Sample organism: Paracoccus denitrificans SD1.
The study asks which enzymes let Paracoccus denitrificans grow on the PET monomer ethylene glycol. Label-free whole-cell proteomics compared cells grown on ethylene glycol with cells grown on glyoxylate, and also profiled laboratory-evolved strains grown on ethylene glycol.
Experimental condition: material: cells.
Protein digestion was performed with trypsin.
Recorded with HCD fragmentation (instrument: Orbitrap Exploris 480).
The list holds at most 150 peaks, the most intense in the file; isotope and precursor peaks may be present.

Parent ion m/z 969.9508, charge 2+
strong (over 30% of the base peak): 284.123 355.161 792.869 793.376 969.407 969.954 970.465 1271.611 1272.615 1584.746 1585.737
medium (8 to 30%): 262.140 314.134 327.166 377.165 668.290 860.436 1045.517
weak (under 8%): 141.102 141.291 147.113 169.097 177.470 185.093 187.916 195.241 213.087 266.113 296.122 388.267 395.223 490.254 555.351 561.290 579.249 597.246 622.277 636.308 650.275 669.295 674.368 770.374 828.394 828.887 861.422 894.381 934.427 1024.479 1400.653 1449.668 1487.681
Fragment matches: 147.11 [y1]; 262.14 [y2]; 377.17 [y3]; 490.25 [y4]; 561.29 [y5]; 674.37 [y6]; 860.44 [y8]; 1045.52 [y10]; 1271.61 [y12]; 636.31 [y12^2+]; 1400.65 [y13]; 1487.68 [y14]; 1584.75 [y15]; 792.87 [y15^2+]; 828.39 [y16^2+]; 934.43 [y18^2+]; 169.10 [b2]; 284.12 [b3]; 355.16 [b4]; 668.29 [b7]; 894.38 [b9]; 1449.67 [b15]; 266.11 [b3-18]; 650.28 [b7-18]; 141.10 [a2]; 327.17 [a4]; 969.95 [prec^2+]; 185.09 [internal PS]; 213.09 [internal PD]; 296.12 [internal PSE-18]; 314.13 [internal PSE]; 669.30 [b7 isotope]; 793.38 [y15^2+ isotope]; 1272.62 [y12 isotope]; 1585.74 [y15 isotope]
Interpretation: APDAPSEPEGQGELALDDK (near certain)
PTMs: none | Share of listed intensity explained: 79% | Bonds covered: 15 of 18 | Protein: Lipoprotein signal peptidase (lspA, A1B5K7) | Observed mass: 1937.887 Da | Order not shown by the fragments: P8-E9, G10-Q11, G12-E13